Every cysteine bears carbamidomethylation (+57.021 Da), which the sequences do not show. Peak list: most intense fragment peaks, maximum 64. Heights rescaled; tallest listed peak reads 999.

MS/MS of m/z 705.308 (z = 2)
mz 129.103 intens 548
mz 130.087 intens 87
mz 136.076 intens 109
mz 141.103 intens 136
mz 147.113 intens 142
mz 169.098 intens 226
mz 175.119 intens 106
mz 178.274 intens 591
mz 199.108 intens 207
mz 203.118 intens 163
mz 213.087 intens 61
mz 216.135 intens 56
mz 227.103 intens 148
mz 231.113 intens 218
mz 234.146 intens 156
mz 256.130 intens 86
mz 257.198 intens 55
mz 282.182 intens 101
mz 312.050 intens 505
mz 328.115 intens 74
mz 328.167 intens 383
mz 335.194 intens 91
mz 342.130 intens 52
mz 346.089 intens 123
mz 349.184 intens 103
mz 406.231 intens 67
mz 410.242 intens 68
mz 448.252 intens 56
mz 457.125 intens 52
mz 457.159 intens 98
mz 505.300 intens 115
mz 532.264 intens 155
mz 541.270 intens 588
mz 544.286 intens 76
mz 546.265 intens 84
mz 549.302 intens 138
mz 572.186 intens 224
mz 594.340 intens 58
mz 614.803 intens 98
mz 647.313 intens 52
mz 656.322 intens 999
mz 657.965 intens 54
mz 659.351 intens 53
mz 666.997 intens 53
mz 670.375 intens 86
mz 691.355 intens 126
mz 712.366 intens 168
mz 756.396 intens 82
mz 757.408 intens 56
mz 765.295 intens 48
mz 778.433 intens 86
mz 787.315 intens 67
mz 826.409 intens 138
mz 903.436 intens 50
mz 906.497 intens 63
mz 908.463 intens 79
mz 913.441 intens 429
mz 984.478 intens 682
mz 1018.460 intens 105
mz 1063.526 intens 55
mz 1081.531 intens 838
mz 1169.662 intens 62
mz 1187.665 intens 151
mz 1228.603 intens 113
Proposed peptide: T[+79.9663]FPASNYTVSSR
Conf.: high, 99%
Modifications: phosphorylation on T1; Molecular formula: C58H89N16O23P; Cleavages seen: 10 of 11; Observed mass: 1408.601 Da
Interpreted peaks: 136.08: imm Y, 141.10: internal PA-CO, 169.10: internal PA, 175.12: y1, 231.11: b2-H3PO4, 256.13: internal PAS, 328.17: b3-H3PO4, 349.18: y3, 448.25: y4, 541.27: y10²⁺, 549.30: y5, 614.80: y11²⁺, 656.32: parent-H3PO4²⁺, 712.37: y6, 826.41: y7, 913.44: y8, 984.48: y9, 1063.53: y10-H2O, 1081.53: y10, 1228.60: y11

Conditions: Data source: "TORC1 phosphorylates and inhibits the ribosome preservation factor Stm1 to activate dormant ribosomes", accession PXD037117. The study's record names Saccharomyces cerevisiae and Homo sapiens. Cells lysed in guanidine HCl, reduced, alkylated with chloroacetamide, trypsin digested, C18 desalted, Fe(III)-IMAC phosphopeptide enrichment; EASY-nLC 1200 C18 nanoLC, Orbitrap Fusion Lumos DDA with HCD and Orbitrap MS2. Sample details: extract: phosphopeptides (Fe(III)-IMAC enrichment). The instrument in this experiment was Orbitrap Fusion Lumos.